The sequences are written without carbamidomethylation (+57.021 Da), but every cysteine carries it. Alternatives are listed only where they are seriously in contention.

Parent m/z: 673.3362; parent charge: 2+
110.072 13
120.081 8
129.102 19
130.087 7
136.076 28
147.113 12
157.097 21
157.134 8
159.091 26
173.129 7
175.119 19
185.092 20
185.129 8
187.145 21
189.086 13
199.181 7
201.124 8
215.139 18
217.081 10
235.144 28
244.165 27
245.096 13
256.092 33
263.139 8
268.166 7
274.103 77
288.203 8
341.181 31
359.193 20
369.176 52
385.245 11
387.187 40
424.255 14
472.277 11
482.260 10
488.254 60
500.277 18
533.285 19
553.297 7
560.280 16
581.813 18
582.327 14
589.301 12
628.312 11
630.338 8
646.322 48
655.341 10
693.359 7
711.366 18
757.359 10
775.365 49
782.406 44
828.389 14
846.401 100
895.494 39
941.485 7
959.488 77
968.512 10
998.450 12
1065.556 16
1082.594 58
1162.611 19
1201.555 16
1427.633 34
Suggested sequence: GDTILAEGTPM(+15.99)PK, probability 99%
Modified residues: oxidation on M11; Calculated monoisotopic mass: 1344.6595 Da; Precursor error: -1.2 ppm; Share of listed intensity explained: 60%; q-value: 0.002
What each peak is:
110.072 13 unknown
120.081 8 unknown
129.102 19 y1-H2O
130.087 7 y1-NH3
136.076 28 unknown
147.113 12 y1
157.097 21 unknown
157.134 8 int LA-CO
159.091 26 unknown
173.129 7 unknown
175.119 19 unknown
185.092 20 unknown
185.129 8 int LA
187.145 21 int TI-CO
189.086 13 int DT-CO
199.181 7 unknown
201.124 8 unknown
215.139 18 int TI
217.081 10 int DT
235.144 28 unknown
244.165 27 y2
245.096 13 int PM(+15.99)
256.092 33 b3-H2O
263.139 8 unknown
268.166 7 unknown
274.103 77 b3
288.203 8 unknown
341.181 31 unknown
359.193 20 a4
369.176 52 b4-H2O
385.245 11 unknown
387.187 40 b4
424.255 14 y4-CH4SO
472.277 11 unknown
482.260 10 b5-H2O
488.254 60 y4
500.277 18 unknown
533.285 19 unknown
553.297 7 b6-H2O
560.280 16 unknown
581.813 18 unknown
582.327 14 y6-CH4SO
589.301 12 y5
628.312 11 y6-H2O
630.338 8 unknown
646.322 48 y6
655.341 10 unknown
693.359 7 unknown
711.366 18 y7-CH4SO
757.359 10 unknown
775.365 49 y7
782.406 44 y8-CH4SO
828.389 14 y8-H2O
846.401 100 y8
895.494 39 unknown
941.485 7 unknown
959.488 77 y9
968.512 10 unknown
998.450 12 unknown
1065.556 16 unknown
1082.594 58 unknown
1162.611 19 unknown
1201.555 16 unknown
1427.633 34 unknown

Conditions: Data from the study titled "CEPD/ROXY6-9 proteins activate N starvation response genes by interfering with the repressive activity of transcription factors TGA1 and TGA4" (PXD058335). The sample was sourced from Arabidopsis thaliana. Conditions of this sample: strain: Col-0; material: root; treatment: biotin 150 µM, 1 h; extract: streptavidin pull-down of biotinylated proteins. Enzyme used for proteolysis: trypsin. Instrument = Q Exactive HF. Where isotope peaks gave a fragment's charge, it was converted to its singly charged m/z.